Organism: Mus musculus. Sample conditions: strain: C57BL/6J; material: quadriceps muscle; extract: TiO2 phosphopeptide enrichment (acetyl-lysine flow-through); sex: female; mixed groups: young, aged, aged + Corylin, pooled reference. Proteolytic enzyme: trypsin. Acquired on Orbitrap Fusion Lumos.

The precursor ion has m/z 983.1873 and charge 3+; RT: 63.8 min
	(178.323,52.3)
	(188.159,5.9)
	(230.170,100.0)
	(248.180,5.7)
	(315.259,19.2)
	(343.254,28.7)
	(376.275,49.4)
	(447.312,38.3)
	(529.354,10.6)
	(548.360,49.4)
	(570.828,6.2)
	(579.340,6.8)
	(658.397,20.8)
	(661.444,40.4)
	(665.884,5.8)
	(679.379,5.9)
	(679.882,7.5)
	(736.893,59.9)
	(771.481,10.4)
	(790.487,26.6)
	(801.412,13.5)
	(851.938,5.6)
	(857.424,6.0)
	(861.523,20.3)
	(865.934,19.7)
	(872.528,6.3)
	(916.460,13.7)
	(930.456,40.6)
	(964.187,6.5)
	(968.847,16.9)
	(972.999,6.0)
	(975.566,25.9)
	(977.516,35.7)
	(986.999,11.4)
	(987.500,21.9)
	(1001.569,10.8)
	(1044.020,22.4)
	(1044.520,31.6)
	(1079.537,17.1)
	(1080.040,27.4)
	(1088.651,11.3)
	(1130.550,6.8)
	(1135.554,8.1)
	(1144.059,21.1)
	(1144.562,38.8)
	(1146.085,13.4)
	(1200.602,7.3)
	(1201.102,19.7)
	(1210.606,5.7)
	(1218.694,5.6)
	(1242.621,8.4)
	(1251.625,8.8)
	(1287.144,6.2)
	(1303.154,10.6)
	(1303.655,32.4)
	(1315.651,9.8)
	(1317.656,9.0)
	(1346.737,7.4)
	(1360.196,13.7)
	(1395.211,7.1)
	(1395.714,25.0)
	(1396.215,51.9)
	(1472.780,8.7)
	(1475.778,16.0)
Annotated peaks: 230.17: whole tag, 315.26: a1+, 343.25: b1+, 376.28: y1+, 447.31: y2+, 548.36: y3+, 570.83: b7-NH3++, 579.34: b7++, 661.44: y4+, 679.38: b9++, 679.88: b9++ M+1, 736.89: b10++, 771.48: b4+, 790.49: y5+, 801.41: b11++, 857.42: b12-NH3++, 861.52: y6+, 865.93: b12++, 872.53: b5+, 930.46: b13++, 975.57: y7+, 977.52: precursor-NH3+++, 987.00: b14++, 987.50: b14++ M+1, 1001.57: b6+, 1044.02: b15++, 1044.52: b15++ M+1, 1079.54: b16++, 1080.04: y17-H2O++, 1088.65: y8+, 1135.55: b17-NH3++, 1144.06: b17++, 1144.56: b17++ M+1, 1200.60: b18++, 1201.10: b18++ M+1, 1242.62: b19-NH3++, 1303.15: y20++, 1303.66: y20++ M+1, 1346.74: y10+, 1472.78: b10+, 1475.78: y11+
Suggested sequence: (tmt)-IK(lac)EVTERAEDEEEINAELTAK(tmt) [70%] / none of these [30%]
Precursor neutral mass: 2946.540 Da